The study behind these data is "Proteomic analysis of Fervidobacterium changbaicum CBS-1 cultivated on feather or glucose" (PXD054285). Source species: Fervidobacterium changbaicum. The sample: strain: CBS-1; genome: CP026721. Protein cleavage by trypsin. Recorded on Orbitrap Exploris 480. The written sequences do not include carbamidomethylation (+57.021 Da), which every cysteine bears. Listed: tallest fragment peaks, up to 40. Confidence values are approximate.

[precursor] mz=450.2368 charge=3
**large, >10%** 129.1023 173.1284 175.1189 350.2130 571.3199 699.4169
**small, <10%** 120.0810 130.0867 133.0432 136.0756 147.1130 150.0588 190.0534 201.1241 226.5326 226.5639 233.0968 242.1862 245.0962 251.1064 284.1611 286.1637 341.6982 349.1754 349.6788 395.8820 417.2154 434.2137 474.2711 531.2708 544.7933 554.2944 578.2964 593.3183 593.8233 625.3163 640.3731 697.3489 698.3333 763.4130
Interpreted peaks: 129.1023: y1-H2O; 130.0867: y1-NH3; 133.0432: imm(C(cam)); 147.1130: y1; 242.1862: y2-H2O; 417.2154: y11^3+; 578.2964: y5; 593.3183: y11-CH4SO^2+; 593.8233: y11-CH4SO^2+ iso1; 625.3163: y11^2+; 763.4130: y7
Suggested sequence: VPM(ox)ELGKGTCIK
Estimated probability: 90%
Chemical formula: C57H101N15O18S2
Calculated monoisotopic mass: 1347.6890 Da
Explained intensity: 37%
Cleavages seen: 4 of 11
Order taken from the database: P2-L5, G6-K7, G8-I11